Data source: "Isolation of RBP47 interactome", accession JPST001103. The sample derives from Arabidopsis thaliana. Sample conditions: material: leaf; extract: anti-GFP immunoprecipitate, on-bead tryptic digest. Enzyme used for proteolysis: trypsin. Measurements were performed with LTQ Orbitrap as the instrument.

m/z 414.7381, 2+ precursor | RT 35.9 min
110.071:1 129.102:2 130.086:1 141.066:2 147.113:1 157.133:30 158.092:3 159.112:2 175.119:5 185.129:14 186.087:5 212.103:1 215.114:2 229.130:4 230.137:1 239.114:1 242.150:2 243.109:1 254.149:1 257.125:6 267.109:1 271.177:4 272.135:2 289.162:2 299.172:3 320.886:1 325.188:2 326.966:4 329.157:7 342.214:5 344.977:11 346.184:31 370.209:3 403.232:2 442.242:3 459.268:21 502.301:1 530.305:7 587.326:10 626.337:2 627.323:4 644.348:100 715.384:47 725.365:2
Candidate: LAGGAVNAR (confidence 40%) / LAGAGVNAR (confidence 35%)
Two adjacent residues could be the other way round.
Neutral mass: 827.462 Da
Fragment matches, assuming the first: y1+ at 175.119, y4+ at 459.268, y4++ at 230.137, y5+ at 530.305, y6+ at 587.326, y7+ at 644.348, y8+ at 715.384, b2+ at 185.129, b3+ at 242.150, b4+ at 299.172, b5+ at 370.209, y1-NH3+ at 158.092, y2-NH3+ at 229.130, y4-NH3+ at 442.242, y7-NH3+ at 627.323, a2+ at 157.133, a4+ at 271.177, a5+ at 342.214, internal NA at 186.087, internal AGGA at 257.125